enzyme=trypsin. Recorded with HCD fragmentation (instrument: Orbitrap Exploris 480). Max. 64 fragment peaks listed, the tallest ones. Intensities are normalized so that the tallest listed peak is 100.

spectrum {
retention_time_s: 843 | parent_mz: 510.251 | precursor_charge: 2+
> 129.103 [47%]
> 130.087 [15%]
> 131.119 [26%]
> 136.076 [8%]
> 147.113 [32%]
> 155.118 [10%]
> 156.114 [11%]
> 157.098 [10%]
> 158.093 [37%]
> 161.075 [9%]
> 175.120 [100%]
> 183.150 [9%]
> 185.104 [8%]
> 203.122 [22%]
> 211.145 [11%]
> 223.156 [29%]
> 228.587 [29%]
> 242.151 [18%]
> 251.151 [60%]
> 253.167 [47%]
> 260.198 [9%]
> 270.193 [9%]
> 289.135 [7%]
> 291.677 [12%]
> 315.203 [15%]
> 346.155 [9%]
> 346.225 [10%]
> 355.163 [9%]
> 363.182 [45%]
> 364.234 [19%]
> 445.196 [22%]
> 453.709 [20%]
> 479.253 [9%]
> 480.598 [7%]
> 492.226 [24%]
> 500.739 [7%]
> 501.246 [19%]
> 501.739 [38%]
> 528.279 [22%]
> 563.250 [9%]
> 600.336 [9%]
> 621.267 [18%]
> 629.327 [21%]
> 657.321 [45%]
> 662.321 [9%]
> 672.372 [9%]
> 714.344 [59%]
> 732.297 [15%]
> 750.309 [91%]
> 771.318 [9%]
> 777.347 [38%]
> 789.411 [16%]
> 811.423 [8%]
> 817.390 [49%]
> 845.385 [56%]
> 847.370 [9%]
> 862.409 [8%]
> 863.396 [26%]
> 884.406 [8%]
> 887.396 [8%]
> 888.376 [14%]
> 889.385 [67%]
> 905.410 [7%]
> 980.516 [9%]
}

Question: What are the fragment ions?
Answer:
y1-NH3: 158.09
y1: 175.12
b2-NH3: 253.17
b2: 270.19
y2-NH3: 289.14
y3-NH3: 346.16
y3: 363.18
y7-NH3++: 445.20
y7++: 453.71
y4: 492.23
precursor-H2O++: 501.25
precursor-NH3++: 501.74
b4: 528.28
y5: 621.27
a5: 629.33
b5: 657.32
b6: 714.34
y6-H2O: 732.30
y6: 750.31
a7: 817.39
b7: 845.39
y7-NH3: 889.39

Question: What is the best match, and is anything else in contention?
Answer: IREEEGMR
Confidence: confident

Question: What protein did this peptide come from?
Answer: Coiled-coil domain-containing protein 77 (CCDC77, Q9BR77), residues 377 to 384.

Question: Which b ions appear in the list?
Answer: b2, b4, b5, b6 and b7.